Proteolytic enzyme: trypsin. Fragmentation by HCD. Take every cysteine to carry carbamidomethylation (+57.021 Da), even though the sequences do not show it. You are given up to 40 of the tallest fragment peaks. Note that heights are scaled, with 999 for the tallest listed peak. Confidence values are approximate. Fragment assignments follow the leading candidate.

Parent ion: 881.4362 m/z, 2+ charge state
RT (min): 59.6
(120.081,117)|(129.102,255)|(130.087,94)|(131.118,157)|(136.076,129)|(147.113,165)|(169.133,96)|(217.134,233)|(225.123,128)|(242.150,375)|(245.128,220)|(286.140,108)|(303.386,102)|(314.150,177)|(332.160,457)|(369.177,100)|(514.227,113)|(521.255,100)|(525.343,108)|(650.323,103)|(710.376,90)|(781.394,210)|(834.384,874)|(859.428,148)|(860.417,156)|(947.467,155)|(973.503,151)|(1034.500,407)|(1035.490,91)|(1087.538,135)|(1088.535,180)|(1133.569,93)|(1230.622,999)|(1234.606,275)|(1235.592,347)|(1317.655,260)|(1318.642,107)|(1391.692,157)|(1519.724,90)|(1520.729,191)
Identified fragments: y1 +K (147.11); y5 (521.26); y8 +PTD (834.38); y9 +L (947.47); y10 +S (1034.50); y11 +V (1133.57); y12 +P (1230.62); y13 +S (1317.66); y15++ +PF (781.39); y1-H2O (129.10); y1-NH3 (130.09); y13-H2O++ (650.32); b5-H2O (514.23); internal PF-CO (217.13); internal PF (245.13); internal PFS-H2O (314.15); internal PFS (332.16); immonium F (120.08)
Best hit: EAPFSPVSLPTDSESAK
Assignment confidence: very high, 99%
PTMs: none
Molecular formula: C77H120N18O29
Precursor mass error: +6.2 ppm
Explained intensity: 60%
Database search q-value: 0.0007
Order taken from the database: E1-A2, P3-F4, P10-D12, S13-A16